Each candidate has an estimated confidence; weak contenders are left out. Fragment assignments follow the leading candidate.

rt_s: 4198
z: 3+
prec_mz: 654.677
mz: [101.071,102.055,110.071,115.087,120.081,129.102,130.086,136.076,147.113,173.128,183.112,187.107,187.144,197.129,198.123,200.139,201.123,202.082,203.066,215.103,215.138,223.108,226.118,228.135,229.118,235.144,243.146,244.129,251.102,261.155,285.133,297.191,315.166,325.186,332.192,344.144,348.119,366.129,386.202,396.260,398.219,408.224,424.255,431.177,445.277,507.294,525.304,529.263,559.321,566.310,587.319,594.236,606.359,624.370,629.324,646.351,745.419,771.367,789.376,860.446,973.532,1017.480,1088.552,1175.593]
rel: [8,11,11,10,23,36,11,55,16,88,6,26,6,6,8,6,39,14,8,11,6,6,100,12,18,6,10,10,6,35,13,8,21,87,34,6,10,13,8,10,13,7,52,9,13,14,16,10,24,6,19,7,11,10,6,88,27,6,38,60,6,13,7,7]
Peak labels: 147.113 (y1 +K), 261.155 (y2 +N), 332.192 (y3 +A), 445.277 (y4 +L), 559.321 (y5 +N), 646.351 (y6 +S), 745.419 (y7 +V), 860.446 (y8 +D), 973.532 (y9 +I), 1088.552 (y10 +D), 1175.593 (y11 +S), 201.123 (b2 +SL), 525.304 (b5 +PQV), 624.370 (b6 +V), 129.102 (y1-18), 130.086 (y1-17), 243.146 (y2-18), 244.129 (y2-17), 315.166 (y3-17), 629.324 (y6-17), 183.112 (b2-18), 408.224 (b4-18), 507.294 (b5-18), 606.359 (b6-18), 173.128 (a2), 187.107 (internal-VS), 198.123 (internal-PQ-28), 200.139 (internal-QV-28), 202.082 (internal-SN), 203.066 (internal-SD), 215.103 (internal-DV), 223.108 (internal-YS-28), 226.118 (internal-PQ), 228.135 (internal-QV), 229.118 (internal-DI), 251.102 (internal-YS), 325.186 (internal-PQV), 344.144 (internal-DID), 348.119 (internal-YSD-18), 366.129 (internal-YSD), 386.202 (internal-SNLA), 424.255 (internal-PQVV), 431.177 (internal-SDID), 587.319 (internal-PQVVY), 101.071 (imm(Q)), 136.076 (imm(Y))
Suggested sequence: SLPQVVYSDIDVSNLANK
Probability correct: 0.99
Also possible: nothing close
Calculated monoisotopic mass: 1961.0106 Da | Matched intensity: 84% | Backbone bonds with an ion: 14 of 17 | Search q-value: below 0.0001 | Species: Drosophila melanogaster | Observed mass: 1961.009 Da | Residues whose order the peaks leave open: S1-L2, P3-V5

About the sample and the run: Species of origin: Drosophila melanogaster. Protease: trypsin. Acquisition: HCD on Q Exactive.